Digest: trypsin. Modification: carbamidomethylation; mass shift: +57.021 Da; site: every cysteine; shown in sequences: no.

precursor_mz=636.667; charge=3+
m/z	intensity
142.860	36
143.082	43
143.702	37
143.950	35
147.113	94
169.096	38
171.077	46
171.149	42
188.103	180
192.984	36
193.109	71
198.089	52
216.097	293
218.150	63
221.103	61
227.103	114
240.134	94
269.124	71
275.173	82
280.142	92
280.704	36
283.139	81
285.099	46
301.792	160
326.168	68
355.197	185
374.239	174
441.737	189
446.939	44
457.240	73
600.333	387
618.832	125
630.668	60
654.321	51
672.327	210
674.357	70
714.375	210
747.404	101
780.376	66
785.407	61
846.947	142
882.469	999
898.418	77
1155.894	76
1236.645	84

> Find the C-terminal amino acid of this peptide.
Lysine (K).

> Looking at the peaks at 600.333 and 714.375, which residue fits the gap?
Subtraction gives 114.042, which matches the residue mass of asparagine (N) (114.043).

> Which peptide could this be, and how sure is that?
{"NTAQKEPEKPANPEVGAK": 0.99}

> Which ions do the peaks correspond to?
y1 +K at 147.113; y2 +A at 218.150; y3 +G at 275.173; y4 +V at 374.239; y6 +PE at 600.333; y7 +N at 714.375; y8 +A at 785.407; y9 +P at 882.469; y9²⁺ at 441.737; y12 +PEK at 1236.645; y12²⁺ at 618.832; y14²⁺ +KE at 747.404; y16²⁺ +AQ at 846.947; b2 +NT at 216.097; b6 at 672.327; b8 +PE at 898.418; y13-H2O²⁺ at 674.357; b2-H2O at 198.089; b3-H2O at 269.124; b6-H2O at 654.321; a2 at 188.103; prec-H2O³⁺ at 630.668; int PA at 169.096; int EP at 227.103; int PAN at 283.139; int PEV at 326.168; int KEP at 355.197; int AQKE at 457.240

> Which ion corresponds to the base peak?
That's y9 at m/z 882.469, in other words the last 9 residues (PANPEVGAK), charge 1+.

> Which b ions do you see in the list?
b2, b6 and b8.

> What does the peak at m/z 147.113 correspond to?
m/z 147.113 is due to y1, that is, the last residue (K), charge 1+.

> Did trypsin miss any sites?
1 missed: after K5.